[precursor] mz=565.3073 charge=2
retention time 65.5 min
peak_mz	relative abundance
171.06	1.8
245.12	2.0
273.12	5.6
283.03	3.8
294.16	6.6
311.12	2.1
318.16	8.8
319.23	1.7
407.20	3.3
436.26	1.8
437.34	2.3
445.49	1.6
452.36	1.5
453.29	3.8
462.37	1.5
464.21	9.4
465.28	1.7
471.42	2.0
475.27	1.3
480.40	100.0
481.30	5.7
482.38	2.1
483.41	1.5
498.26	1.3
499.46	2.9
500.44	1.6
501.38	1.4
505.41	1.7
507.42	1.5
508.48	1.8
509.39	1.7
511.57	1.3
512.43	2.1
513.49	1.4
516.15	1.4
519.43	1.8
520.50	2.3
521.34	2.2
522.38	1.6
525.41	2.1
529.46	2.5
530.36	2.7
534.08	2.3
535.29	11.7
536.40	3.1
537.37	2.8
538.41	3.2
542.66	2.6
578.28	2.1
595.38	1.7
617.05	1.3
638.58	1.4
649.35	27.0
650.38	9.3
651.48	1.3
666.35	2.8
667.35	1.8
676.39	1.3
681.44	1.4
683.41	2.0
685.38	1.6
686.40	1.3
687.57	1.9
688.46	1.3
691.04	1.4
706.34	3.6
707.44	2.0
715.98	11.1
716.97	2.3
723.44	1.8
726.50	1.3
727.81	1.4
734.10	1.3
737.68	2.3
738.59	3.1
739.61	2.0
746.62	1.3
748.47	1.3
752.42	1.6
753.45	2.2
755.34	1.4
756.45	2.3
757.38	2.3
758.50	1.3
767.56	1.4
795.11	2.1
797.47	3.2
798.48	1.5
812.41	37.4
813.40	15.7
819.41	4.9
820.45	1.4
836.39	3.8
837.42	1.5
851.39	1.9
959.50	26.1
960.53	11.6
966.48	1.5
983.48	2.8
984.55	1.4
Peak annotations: {"y2 +FK": 294.16, "y3 +L": 407.20, "y4 +G": 464.21, "y5 +A": 535.29, "y6 +N": 649.35, "y7 +Y": 812.41, "y8 +F": 959.50, "y8^2": 480.40, "b3 +GLF": 318.16, "b6 +YNA": 666.35, "b8 +GL": 836.39, "b9 +F": 983.48, "b5-NH3": 578.28, "b7-NH3": 706.34, "b8-NH3": 819.41, "a4": 453.29, "y4 M+1": 465.28, "y5 M+1": 536.40, "y6 M+1": 650.38, "b7-NH3 M+1": 707.44, "y7 M+1": 813.40, "b8-NH3 M+1": 820.45, "b8 M+1": 837.42, "y8 M+1": 960.53, "b9 M+1": 984.55}
Possible peptides:
  GLFYNAGLFK (99%)
Modified residues: none; Share of listed intensity explained: 66%; Bonds covered: 8 of 9; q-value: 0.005; Termini: one end was not made by the enzyme; Stretches of unproven order: G1-L2

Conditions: Sample conditions: organism: Mus musculus gut microbiota; material: stool; treatment: 15N-labelled diet; mixture: labelled sample plus unlabelled day 0 reference. Peptides were generated by digestion with trypsin. Instrument used: LTQ Orbitrap Elite. Fragmentation used: CID. MS2 resolution: low (0.5 m/z tolerance).